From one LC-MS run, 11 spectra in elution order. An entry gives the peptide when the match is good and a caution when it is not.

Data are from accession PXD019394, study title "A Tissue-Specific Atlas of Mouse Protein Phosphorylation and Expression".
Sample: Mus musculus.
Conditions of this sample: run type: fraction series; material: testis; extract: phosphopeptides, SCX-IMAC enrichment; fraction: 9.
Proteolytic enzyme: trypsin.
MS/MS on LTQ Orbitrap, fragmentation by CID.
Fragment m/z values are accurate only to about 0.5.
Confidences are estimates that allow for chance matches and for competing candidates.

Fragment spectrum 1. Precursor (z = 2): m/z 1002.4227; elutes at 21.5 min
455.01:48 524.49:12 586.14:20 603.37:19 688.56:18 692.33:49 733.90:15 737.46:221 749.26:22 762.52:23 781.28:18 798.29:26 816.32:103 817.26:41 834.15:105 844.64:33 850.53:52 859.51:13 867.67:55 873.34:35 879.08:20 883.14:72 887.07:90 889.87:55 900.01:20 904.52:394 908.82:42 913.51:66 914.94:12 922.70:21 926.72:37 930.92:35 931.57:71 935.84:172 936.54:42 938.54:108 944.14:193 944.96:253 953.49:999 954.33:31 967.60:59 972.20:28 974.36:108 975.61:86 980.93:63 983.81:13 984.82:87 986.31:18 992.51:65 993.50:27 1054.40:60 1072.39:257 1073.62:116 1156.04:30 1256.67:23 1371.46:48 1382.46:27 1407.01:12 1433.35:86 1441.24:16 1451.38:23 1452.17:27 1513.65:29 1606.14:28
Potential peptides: unidentified

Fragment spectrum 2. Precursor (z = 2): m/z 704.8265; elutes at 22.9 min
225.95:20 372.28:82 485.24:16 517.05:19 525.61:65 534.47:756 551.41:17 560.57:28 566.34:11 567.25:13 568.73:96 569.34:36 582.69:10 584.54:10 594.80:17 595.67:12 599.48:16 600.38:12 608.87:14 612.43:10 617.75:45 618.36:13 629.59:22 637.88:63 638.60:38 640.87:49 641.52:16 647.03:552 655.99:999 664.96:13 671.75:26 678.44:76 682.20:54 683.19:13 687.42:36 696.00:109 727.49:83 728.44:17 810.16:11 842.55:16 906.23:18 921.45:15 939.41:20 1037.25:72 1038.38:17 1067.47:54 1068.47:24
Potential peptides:
#1 SSS(ph)PQDKNLPQK (98%)
PTMs: phosphorylation on S3; Precursor mass error: -0.8 ppm; Explained intensity: 65%
Fragment assignments: 372.28: y3; 534.47: y9^2+; 568.73: y10-H3PO4^2+; 617.75: y10^2+; 655.99: p-H3PO4^2+; 682.20: b6; 683.19: b6 iso1; 696.00: p-H2O^2+; 727.49: y6; 728.44: y6 iso1; 939.41: b9-H3PO4; 1037.25: b9; 1038.38: b9 iso1; 1067.47: y9; 1068.47: y9 iso1

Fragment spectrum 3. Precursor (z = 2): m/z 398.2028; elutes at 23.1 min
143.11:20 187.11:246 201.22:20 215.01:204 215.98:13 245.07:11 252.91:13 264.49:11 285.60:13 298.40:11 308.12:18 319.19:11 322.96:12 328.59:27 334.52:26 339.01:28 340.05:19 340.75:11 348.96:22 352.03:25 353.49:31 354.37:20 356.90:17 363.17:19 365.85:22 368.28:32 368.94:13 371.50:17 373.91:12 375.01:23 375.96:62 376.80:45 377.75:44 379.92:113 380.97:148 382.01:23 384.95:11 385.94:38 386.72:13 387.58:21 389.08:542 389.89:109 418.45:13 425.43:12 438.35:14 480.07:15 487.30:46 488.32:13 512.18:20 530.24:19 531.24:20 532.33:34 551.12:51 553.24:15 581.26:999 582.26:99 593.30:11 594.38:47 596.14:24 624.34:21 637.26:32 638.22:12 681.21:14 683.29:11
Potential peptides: unknown

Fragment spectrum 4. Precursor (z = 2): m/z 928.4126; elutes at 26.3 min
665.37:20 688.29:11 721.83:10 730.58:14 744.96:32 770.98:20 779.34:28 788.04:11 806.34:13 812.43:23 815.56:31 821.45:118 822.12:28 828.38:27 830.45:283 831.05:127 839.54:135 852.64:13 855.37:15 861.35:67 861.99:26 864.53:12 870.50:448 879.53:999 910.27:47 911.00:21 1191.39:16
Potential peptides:
#1 LSS(ph)LRASTS(ph)KSESSQK (30%)
#2 LSS(ph)LRAS(ph)TSKSESSQK (15%)
#3 LSS(ph)LRAST(ph)SKSESSQK (10%)
#4 LSSLRAS(ph)TS(ph)KSESSQK (5%)
Fragment assignments (best match): 744.96: y13^2+; 779.34: y14-H3PO4^2+; 828.38: y14^2+; 879.53: p-H3PO4^2+

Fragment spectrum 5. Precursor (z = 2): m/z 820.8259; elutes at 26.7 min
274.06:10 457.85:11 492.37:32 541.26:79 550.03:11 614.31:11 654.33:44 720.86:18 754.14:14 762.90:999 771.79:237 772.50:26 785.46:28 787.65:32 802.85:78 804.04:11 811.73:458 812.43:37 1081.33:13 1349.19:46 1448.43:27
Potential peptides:
#1 EADEDS(ph)EPEREVR (99%)
PTMs: phosphorylation on S6; Precursor mass error: +0.6 ppm; Explained intensity: 40%
Fragment assignments: 274.06: y2; 492.37: y8-H3PO4^2+; 654.33: y10-H2O^2+; 771.79: p-H3PO4^2+; 785.46: y6; 811.73: p-H2O^2+; 1349.19: b11-H2O; 1448.43: b12-H2O

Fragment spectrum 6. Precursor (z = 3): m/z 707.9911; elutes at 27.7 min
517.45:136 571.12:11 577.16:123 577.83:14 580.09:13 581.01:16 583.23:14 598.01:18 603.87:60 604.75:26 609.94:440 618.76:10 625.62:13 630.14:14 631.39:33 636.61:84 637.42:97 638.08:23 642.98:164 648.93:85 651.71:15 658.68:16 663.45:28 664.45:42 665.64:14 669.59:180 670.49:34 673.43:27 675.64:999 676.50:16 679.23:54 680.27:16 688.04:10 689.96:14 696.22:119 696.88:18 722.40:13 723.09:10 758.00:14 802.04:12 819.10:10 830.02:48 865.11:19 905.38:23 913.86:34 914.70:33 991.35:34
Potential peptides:
#1 GGT(ph)PAGSTRGS(ph)PTRPNPPVR (75%)
Fragment assignments: 517.45: y9^2+; 577.16: y17-H3PO4^3+ or y16^3+; 609.94: y17^3+; 637.42: y18-H3PO4^3+; 673.43: b14-H3PO4^2+; 675.64: p-H3PO4^3+; 679.23: y6; 680.27: y6 iso1; 830.02: y15^2+; 913.86: y17^2+; 991.35: b11-H3PO4

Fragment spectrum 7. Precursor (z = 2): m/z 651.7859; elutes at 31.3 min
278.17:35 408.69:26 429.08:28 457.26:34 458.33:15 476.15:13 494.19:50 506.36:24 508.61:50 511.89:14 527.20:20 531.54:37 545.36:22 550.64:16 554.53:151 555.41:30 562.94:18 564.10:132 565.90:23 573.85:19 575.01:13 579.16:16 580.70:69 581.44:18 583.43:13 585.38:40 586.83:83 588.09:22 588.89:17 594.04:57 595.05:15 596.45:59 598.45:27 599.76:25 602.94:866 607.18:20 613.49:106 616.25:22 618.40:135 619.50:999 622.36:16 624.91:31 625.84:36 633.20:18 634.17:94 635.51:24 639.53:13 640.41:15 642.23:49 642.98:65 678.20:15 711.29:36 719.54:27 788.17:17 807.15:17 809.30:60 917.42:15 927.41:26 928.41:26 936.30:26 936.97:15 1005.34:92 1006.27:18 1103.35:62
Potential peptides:
#1 AKS(ph)EEALSEMK (99%)
PTMs: phosphorylation on S3; Precursor mass error: -0.1 ppm; Explained intensity: 32%
Fragment assignments: 278.17: y2; 494.19: y4; 527.20: b5-H3PO4; 598.45: b6-H3PO4; 602.94: p-H3PO4^2+; 616.25: y10^2+; 711.29: b7-H3PO4; 809.30: b7; 927.41: b9-H3PO4; 936.30: y8; 1005.34: y9-H3PO4; 1006.27: y9-H3PO4 iso1; 1103.35: y9

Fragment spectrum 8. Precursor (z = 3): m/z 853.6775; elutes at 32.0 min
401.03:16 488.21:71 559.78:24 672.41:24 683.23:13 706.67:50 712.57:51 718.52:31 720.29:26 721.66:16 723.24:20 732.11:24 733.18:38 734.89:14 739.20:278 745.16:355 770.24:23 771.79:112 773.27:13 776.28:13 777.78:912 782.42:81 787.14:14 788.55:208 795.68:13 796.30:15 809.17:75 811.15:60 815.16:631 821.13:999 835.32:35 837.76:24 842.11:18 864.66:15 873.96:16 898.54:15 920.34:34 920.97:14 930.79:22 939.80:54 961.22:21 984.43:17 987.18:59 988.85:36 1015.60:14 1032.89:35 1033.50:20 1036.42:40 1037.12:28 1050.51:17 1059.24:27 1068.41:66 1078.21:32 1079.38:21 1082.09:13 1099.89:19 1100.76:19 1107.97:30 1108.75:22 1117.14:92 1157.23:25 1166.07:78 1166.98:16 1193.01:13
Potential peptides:
#1 VEPAWHDQDETS(ph)SVKS(ph)DGAGGAR (40%)
#2 VEPAWHDQDETSS(ph)VKS(ph)DGAGGAR (35%)
#3 VEPAWHDQDET(ph)SSVKS(ph)DGAGGAR (20%)
Fragment assignments (best match): 488.21: y6; 672.41: y8-H3PO4; 720.29: b6; 739.20: y20-H2O^3+ or b21-H3PO4^3+; 745.16: y21-H3PO4^3+ or y20^3+; 770.24: y8; 771.79: y21-H2O^3+ or b21^3+; 777.78: y21^3+; 821.13: p-H3PO4^3+; 835.32: b7; 920.34: y17^2+; 939.80: y18-H3PO4^2+; 988.85: y18^2+; 1032.89: y19-H3PO4^2+; 1036.42: b17^2+; 1068.41: y20-H3PO4^2+; 1117.14: y21-H3PO4^2+ or y20^2+; 1166.07: y21^2+

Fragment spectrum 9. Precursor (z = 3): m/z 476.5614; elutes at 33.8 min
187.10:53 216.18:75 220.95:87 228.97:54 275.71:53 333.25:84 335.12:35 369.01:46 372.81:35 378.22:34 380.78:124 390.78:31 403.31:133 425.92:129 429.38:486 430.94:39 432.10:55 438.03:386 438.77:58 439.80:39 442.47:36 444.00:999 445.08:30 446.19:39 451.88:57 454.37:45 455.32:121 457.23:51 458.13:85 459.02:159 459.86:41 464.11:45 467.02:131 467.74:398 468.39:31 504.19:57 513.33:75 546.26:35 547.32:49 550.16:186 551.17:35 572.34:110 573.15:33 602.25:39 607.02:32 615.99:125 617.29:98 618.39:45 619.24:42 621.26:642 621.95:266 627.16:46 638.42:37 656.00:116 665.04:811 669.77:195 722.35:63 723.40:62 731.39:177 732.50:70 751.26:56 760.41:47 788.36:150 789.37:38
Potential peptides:
#1 VSGRTS(ph)PLM(ox)LDR (85%)
#2 VSGRT(ph)SPLM(ox)LDR (15%)
PTMs: phosphorylation on S6 and oxidation on M9; Precursor mass error: -1.1 ppm; Explained intensity: 45%
Fragment assignments (best match): 187.10: b2; 216.18: a3; 380.78: y6^2+; 390.78: b8-H3PO4^2+; 403.31: y3; 444.00: p-H3PO4^3+; 455.32: y7-H2O^2+; 550.16: y4; 551.17: y4 iso1; 572.34: y10-H3PO4^2+; 615.99: y11-H3PO4^2+; 621.26: y10^2+; 656.00: y11-H2O^2+; 665.04: y11^2+; 760.41: y6

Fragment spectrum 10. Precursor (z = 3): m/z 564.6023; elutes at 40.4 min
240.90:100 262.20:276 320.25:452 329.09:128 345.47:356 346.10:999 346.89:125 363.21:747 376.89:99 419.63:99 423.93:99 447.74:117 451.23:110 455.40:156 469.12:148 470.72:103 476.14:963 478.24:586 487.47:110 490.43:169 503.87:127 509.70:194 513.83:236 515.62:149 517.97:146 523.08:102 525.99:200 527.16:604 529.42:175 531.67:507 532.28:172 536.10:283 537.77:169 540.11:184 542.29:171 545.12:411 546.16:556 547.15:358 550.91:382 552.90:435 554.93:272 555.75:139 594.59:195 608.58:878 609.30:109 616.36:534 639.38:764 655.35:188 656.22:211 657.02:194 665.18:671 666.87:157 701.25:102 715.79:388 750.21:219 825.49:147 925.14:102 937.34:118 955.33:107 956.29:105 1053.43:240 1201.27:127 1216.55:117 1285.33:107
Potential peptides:
#1 KELGST(ph)EDIYITSR (60%)
#2 KELGS(ph)TEDIYITSR (35%)
Fragment assignments (best match): 262.20: y2; 320.25: y5^2+; 363.21: y3; 376.89: y6^2+; 470.72: b8^2+; 476.14: y4; 478.24: b9-H3PO4^2+; 527.16: b9^2+; 531.67: p-H3PO4^3+; 608.58: b10^2+; 616.36: b11-H3PO4^2+; 639.38: y5; 665.18: b11^2+; 666.87: b12-H3PO4^2+; 715.79: b12^2+; 825.49: b7; 1053.43: b9; 1216.55: b10

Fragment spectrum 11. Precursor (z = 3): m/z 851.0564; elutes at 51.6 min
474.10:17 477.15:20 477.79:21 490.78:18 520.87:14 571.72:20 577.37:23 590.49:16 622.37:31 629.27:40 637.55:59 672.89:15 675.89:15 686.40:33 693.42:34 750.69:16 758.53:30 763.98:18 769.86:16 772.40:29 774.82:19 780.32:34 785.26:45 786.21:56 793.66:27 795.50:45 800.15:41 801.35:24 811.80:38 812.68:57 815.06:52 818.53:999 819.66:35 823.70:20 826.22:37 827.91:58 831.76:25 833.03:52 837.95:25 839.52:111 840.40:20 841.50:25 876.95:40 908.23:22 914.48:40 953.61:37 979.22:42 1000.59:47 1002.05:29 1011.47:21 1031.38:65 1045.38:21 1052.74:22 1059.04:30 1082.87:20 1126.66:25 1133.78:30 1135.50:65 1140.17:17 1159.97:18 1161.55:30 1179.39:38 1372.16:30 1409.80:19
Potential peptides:
#1 S(ph)RS(ph)PPDRDATEPEPLVDQLIR (90%)
PTMs: phosphorylation on S1 and phosphorylation on S3; Precursor mass error: -1.7 ppm; Explained intensity: 43%
Fragment assignments: 622.37: b10^2+; 686.40: b12-H3PO4^2+; 800.15: b6; 801.35: b6 iso1; 818.53: p-H3PO4^3+; 839.52: y7-NH3 or b14-H2O^2+; 953.61: y8; 1409.80: y12